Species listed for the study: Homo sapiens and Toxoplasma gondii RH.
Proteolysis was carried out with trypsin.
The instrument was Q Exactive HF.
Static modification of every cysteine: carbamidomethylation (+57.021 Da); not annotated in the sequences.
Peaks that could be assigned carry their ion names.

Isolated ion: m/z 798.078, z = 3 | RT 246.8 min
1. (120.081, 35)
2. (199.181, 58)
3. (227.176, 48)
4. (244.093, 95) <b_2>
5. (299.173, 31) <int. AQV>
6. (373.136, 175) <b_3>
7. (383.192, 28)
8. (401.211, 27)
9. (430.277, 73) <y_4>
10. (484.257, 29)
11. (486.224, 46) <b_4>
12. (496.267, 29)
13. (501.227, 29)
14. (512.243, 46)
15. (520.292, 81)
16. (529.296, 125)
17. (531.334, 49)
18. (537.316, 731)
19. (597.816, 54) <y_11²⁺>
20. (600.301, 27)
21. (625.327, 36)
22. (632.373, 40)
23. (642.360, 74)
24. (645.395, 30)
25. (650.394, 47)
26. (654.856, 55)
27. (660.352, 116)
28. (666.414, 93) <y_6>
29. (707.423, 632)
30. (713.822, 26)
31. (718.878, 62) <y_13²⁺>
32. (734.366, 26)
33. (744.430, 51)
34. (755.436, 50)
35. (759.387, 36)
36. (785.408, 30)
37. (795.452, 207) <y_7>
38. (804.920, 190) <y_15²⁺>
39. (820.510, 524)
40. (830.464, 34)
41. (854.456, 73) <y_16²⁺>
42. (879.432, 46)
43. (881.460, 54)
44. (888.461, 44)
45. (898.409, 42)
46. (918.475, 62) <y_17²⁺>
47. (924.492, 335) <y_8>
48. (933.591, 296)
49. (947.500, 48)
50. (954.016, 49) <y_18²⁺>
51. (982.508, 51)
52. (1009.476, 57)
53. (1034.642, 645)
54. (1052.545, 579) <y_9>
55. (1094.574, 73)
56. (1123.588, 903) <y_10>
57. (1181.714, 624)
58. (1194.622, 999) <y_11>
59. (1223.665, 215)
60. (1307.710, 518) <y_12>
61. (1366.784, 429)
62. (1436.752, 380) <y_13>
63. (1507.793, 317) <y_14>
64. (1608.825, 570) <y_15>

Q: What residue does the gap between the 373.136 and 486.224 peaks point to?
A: Gap 113.088: leucine or isoleucine (L/I), residue mass 113.084.

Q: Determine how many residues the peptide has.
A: Peptide length = 22 residues.

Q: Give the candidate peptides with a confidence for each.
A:
1) NEELAQVTAELAAQEEHVAALR, 0.99
Probable second peptide in the scan: LLGQFTLIGIPPAPR, charge 2, m/z 796.98; its peaks: b_2 227.176; y_5 537.316; y_7 707.423; y_8 820.510; y_9 933.591; y_10 1034.642; y_11 1181.714; y_13 1366.784